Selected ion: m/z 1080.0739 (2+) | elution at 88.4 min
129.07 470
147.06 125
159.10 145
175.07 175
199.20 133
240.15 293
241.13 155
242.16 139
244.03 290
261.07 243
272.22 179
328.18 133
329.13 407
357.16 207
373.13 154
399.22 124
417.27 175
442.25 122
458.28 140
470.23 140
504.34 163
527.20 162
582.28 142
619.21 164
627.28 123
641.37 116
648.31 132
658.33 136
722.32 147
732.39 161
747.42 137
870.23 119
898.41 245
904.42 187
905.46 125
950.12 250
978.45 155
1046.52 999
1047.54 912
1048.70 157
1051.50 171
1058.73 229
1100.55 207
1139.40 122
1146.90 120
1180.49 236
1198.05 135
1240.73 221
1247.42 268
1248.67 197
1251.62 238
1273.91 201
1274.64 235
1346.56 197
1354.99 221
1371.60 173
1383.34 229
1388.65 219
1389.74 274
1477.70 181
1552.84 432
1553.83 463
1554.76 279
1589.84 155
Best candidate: AGDIITSLNGK(carb)PLNSFAELR [fairly confident, 90%]
Mods: carbamylation on K11; Formula: C94H155N27O31; Monoisotopic mass: 2158.1382 Da; Error: -2.3 ppm; Intensity explained: 27%; Bond coverage: 11 of 19; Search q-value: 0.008; Residues whose order the peaks leave open: A1-G2, T6-S7, G10-K11, P12-N14, S15-A17, E18-L19
Interpreted peaks: b_2 (129.07); y_1 (175.07); b_3 (244.03); a_4 (329.13); b_4 (357.16); y_3-H2O (399.22); y_3 (417.27); a_5 (442.25); b_5 (470.23); b_7 (658.33); y_6 (722.32); y_9 (1046.52); y_11 (1274.64); y_12 (1388.65)

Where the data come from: The protease here was trypsin. For these measurements the instrument was Orbitrap Fusion and fragmentation was done by HCD. Expect fragment mass errors of up to 0.5 m/z.